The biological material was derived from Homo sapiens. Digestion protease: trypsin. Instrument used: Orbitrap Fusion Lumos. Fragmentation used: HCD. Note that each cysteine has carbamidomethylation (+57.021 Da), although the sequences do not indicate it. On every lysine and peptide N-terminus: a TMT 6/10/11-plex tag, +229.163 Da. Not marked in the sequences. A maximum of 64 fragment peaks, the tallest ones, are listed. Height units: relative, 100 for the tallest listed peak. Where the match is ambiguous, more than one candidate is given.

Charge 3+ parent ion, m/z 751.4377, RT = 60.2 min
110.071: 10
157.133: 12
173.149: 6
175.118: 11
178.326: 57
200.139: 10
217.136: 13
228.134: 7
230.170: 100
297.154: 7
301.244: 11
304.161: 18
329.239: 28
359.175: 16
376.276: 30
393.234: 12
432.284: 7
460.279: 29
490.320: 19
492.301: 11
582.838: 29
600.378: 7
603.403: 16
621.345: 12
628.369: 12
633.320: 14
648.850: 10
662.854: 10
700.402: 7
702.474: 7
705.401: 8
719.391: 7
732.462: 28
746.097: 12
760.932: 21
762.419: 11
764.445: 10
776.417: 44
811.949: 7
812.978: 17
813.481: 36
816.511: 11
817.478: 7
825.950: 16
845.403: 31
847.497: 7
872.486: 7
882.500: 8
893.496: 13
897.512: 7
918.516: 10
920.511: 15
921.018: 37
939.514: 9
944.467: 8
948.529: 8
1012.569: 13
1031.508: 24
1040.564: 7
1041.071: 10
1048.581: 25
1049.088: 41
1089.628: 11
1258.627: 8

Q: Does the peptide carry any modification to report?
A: Yes; deamidation on N10.

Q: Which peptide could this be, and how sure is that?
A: VMPAPPPKEN(+0.98)AWVK
Match confidence: 98%

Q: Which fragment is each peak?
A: 230.17 [cleaved tag], 301.24 [a1], 329.24 [b1], 376.28 [y1], 432.28 [a2], 460.28 [b2], 600.38 [a4], 628.37 [b4], 732.46 [y4], 760.93 [b10++], 764.45 [y9++], 812.98 [y10++]